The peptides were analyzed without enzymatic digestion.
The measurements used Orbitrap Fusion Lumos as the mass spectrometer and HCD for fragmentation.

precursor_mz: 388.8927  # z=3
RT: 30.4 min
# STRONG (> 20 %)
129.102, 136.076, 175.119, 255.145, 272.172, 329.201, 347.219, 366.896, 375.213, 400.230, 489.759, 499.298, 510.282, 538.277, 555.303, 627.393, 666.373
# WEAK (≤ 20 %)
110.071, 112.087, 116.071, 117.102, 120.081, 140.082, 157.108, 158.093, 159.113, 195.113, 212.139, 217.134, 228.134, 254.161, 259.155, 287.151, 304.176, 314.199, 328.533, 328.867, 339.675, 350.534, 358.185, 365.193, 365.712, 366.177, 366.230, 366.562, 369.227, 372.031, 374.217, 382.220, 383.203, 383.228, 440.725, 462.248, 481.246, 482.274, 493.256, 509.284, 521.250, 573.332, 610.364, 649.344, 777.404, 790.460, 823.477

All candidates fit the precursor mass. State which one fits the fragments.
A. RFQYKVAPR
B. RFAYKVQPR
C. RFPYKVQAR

Candidate B: RFAYKVQPR. Looking at matched b and y ions, we get 3 for A, 12 for B and 3 for C.

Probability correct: 0.99
Matched peaks:
* 175.119 = y1 +R
* 272.172 = y2 +P
* 400.230 = y3 +Q
* 499.298 = y4 +V
* 627.393 = y5 +K
* 314.199 = y5++
* 790.460 = y6 +Y
* 304.176 = b2 +RF
* 375.213 = b3 +A
* 538.277 = b4 +Y
* 666.373 = b5 +K
* 383.228 = b6++ +V
* 157.108 = y1-H2O
* 158.093 = y1-NH3
* 254.161 = y2-H2O
* 255.145 = y2-NH3
* 382.220 = y3-H2O
* 383.203 = y3-NH3
* 482.274 = y4-NH3
* 610.364 = y5-NH3
* 287.151 = b2-NH3
* 358.185 = b3-NH3
* 521.250 = b4-NH3
* 649.344 = b5-NH3
* 374.217 = b6-H2O++
* 347.219 = a3
* 510.282 = a4
* 228.134 = int VQ
* 112.087 = immonium R-NH3
* 120.081 = immonium F
* 136.076 = immonium Y